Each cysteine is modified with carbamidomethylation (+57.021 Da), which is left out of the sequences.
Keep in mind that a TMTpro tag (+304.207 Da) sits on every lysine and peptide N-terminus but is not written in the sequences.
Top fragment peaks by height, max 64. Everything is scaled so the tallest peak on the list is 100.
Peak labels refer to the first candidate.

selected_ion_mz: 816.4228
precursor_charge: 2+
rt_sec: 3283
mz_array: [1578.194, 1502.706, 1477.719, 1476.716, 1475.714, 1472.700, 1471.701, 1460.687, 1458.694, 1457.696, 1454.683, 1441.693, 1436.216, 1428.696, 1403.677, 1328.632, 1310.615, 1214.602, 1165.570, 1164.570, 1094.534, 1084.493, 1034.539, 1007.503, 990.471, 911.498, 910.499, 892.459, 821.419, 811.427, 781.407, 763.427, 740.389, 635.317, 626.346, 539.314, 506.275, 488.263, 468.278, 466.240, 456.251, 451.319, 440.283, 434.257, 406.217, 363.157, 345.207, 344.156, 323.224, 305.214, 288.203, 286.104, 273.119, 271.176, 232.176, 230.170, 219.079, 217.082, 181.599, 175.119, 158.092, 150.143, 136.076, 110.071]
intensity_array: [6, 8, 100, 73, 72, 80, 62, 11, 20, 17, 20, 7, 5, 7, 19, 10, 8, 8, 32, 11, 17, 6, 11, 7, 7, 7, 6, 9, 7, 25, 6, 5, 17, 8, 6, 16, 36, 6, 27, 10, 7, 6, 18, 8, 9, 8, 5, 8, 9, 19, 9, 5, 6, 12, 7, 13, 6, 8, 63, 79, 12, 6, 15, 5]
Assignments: 175.119 [y1 +R], 288.203 [y2 +I], 506.275 [y4 +SM], 635.317 [y5 +E], 821.419 [y7 +VS], 892.459 [y8 +A], 1164.570 [y11 +ASN], 468.278 [b1 +Y], 539.314 [b2 +A], 626.346 [b3 +S], 740.389 [b4 +N], 811.427 [b5 +A], 910.499 [b6 +V], 158.092 [y1-NH3], 271.176 [y2-NH3], 488.263 [y4-H2O], 440.283 [a1], 273.119 [int ASN], 344.156 [int ASNA], 136.076 [imm(Y)], 305.214 [whole tag], 911.498 [b6 iso1]
Candidate peptides: {"YASNAVSESMIR": "99%"}
Modified residues: only the fixed ones
Calculated mass: 1630.8309 Da
Precursor mass error: +0.1 ppm
Observed mass: 1630.831 Da
Order taken from the database: S9-M10

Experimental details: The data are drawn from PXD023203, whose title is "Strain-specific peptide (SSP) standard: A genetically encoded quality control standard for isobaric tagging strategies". The sample under study is from Mus musculus. The sample: material: liver; mixed channels: liver from 8 mouse strains (129S1/SvImJ, A/J, C57BL/6J, CAST/EiJ, NOD/ShiLtJ, NZO/HlLtJ, PWK/PhJ, WSB/EiJ). Protease: trypsin. Tandem mass spectra were obtained on Orbitrap Eclipse by means of HCD fragmentation.